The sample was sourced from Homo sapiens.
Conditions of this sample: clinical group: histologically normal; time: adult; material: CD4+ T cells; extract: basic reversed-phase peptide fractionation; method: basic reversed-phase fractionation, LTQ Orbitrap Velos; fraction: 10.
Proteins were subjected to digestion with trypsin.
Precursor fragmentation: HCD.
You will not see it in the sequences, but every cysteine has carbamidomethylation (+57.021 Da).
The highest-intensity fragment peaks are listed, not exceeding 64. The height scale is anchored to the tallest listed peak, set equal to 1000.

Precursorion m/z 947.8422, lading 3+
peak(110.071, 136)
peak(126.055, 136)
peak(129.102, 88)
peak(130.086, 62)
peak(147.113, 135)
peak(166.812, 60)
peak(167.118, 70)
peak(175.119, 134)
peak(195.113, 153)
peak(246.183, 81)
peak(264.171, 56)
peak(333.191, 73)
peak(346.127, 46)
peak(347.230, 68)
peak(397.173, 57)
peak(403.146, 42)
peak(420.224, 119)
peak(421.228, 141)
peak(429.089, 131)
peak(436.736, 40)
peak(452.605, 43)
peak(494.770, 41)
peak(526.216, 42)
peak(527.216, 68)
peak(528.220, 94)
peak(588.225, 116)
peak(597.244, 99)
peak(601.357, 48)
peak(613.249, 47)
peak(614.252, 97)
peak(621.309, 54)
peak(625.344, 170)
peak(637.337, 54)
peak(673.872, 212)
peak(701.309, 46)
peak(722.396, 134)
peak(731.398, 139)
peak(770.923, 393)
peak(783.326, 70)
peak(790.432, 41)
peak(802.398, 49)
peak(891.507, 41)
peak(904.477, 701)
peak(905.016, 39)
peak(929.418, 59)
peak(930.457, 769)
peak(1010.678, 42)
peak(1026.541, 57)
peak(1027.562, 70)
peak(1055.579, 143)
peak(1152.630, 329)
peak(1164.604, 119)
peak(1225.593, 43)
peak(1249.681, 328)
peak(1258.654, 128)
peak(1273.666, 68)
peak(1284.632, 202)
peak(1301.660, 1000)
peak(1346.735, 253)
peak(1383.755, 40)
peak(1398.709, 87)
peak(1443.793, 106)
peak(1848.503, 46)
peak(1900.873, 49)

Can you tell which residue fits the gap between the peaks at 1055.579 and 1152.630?
The separation is 97.051, consistent with proline (P) at residue mass 97.053.

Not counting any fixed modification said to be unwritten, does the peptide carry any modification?
Yes. Present: carbamylation on the N-terminus.

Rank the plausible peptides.
1. (carb)-TEEQGIPRPLHPPPPPPVQPPQHPR 99%

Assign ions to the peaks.
175.119 = y1; 731.398 = y6; 1055.579 = y9; 1152.630 = y10; 1249.681 = y11; 625.344 = y11++; 1346.735 = y12; 673.872 = y12++; 1443.793 = y13; 722.396 = y13++; 770.923 = y14++; 403.146 = b3; 588.225 = b5; 701.309 = b6; 1164.604 = b10; 1301.660 = b11; 1398.709 = b12; 1284.632 = b11-NH3; 1273.666 = a11; 167.118 = int(PP-CO); 195.113 = int(PP); 601.357 = int(PRPLH); 110.071 = Imm-H

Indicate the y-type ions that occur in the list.
y1, y6, y9, y10, y11, y12, y13 and y14.

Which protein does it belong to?
Apoptotic chromatin condensation inducer in the nucleus (ACIN1, Q9UKV3), residues 1108 to 1132.

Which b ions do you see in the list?
b3, b5, b6, b10, b11 and b12.